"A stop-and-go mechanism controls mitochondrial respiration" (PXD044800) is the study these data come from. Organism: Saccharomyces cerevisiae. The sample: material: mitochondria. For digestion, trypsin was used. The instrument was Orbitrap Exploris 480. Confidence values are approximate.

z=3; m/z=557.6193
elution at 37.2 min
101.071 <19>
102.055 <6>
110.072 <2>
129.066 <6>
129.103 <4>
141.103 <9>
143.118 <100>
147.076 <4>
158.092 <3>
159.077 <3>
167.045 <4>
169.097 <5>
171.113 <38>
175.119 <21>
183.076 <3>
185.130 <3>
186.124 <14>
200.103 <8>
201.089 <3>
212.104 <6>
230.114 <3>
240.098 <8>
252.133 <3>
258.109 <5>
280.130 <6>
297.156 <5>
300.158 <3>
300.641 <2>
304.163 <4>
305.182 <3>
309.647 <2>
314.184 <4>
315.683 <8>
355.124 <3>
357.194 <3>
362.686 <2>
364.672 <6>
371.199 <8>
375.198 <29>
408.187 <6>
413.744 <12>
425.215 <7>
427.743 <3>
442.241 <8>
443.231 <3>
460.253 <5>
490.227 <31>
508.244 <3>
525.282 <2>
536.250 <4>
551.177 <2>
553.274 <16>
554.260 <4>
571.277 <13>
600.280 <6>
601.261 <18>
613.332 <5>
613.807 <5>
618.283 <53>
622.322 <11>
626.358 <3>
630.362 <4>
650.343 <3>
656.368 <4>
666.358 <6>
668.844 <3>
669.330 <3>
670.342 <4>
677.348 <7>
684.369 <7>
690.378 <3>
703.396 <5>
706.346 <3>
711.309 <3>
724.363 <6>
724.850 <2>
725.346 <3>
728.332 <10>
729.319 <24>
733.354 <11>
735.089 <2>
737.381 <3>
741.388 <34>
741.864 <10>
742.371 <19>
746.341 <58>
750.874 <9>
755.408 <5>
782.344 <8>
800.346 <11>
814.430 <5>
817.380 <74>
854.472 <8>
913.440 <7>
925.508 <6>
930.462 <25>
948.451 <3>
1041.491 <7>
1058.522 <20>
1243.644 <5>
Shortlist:
#1 AVEQK[Carbamidomethyl]QIAQQDAER: 90%
Molecular formula: C68H115N23O26
Calculated mass: 1669.8384 Da
Share of listed intensity explained: 73%
Bond coverage: 12 of 13
Taxon: Saccharomyces cerevisiae
Peak annotations:
143.118 a2
817.380 y7
746.341 y6
618.283 y5
171.113 b2
741.388 b6
490.227 y4
375.198 y3
930.462 y8
729.319 y6-NH3
175.119 y1
1058.522 y9
101.071 Imm-Q
601.261 y5-NH3
800.346 y7-NH3
622.322 y10++
741.864 y12-H2O++
728.332 y6-H2O
750.874 y12++
240.098 int(EQ-H2O)
854.472 b7
371.199 b6++
442.241 int(QK[Carbamidomethyl]Q)
200.103 int(AQ)
913.440 y8-NH3
1041.491 y9-NH3
677.348 y11-H2O++
364.672 y6-H2O++
102.055 Imm-E
724.363 b6-NH3
925.508 b8
600.280 y5-H2O
1243.644 y10
613.332 b5
258.109 int(EQ)
613.807 y10-NH3++
314.184 int(QK[Carbamidomethyl])
304.163 y2
183.076 int(AE-H2O)
230.114 int(EQ-CO)
427.743 b7++
185.130 int(IA)
201.089 int(AE)
300.158 b3
158.092 y1-NH3
300.641 y5-H2O++
362.686 b6-NH3++
309.647 y5++